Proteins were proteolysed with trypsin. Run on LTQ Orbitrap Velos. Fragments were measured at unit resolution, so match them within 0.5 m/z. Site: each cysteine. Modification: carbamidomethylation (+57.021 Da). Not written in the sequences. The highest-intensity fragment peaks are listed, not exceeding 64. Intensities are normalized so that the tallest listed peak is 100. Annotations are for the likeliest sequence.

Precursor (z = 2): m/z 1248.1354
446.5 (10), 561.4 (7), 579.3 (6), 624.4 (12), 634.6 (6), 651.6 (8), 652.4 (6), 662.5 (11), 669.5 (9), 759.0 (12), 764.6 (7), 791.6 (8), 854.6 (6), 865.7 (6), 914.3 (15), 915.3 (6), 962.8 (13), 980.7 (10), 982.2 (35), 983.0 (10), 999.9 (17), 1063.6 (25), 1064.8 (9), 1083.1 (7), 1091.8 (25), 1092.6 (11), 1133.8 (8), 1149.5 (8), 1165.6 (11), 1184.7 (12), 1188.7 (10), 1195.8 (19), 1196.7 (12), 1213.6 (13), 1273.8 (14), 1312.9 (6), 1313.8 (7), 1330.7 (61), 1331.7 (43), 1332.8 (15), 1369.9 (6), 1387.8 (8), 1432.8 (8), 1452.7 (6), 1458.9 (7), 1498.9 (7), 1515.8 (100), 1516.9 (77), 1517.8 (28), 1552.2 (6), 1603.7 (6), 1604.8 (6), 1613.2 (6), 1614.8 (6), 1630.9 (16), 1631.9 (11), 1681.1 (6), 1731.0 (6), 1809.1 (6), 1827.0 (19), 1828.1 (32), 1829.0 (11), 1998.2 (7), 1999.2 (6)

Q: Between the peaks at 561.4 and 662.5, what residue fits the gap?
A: That is a gap of 101.1, so it matches threonine (T) (residue mass 101.0).

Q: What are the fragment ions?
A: 446.5: y4; 561.4: y5 +D; 662.5: y6 +T; 791.6: y7 +E; 1063.6: y10 +GNT; 1273.8: y12 +PL; 1330.7: y13 +G; 1458.9: y14 +K; 1515.8: y15 +G; 1630.9: y16 +D; 1827.0: y18 +PV; 914.3: y18++; 1998.2: y20 +GN; 999.9: y20++; 1091.8: y22++ +AL; 1149.5: y23++ +D; 669.5: b7; 980.7: b10 +PVD; 1165.6: b12 +GK; 1432.8: b15 +GPL; 1313.8: y13-NH3; 1498.9: y15-NH3; 1809.1: y18-H2O; 1331.7: y13 isotope; 1516.9: y15 isotope; 1631.9: y16 isotope; 1999.2: y20 isotope

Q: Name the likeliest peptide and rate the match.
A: VVDALGNPVDGKGPLGNTETDAVEK, firm, 99%

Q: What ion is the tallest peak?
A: At m/z 1515.8 the ion is y15, which denotes the last 15 residues (GKGPLGNTETDAVEK), charge 1+.

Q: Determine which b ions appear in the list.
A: b7, b10, b12 and b15.

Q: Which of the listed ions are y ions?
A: y4, y5, y6, y7, y10, y12, y13, y14, y15, y16, y18, y20, y22 and y23.

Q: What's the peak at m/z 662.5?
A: The peak at m/z 662.5 is the ion y6, which here means the last 6 residues (TDAVEK), charge 1+.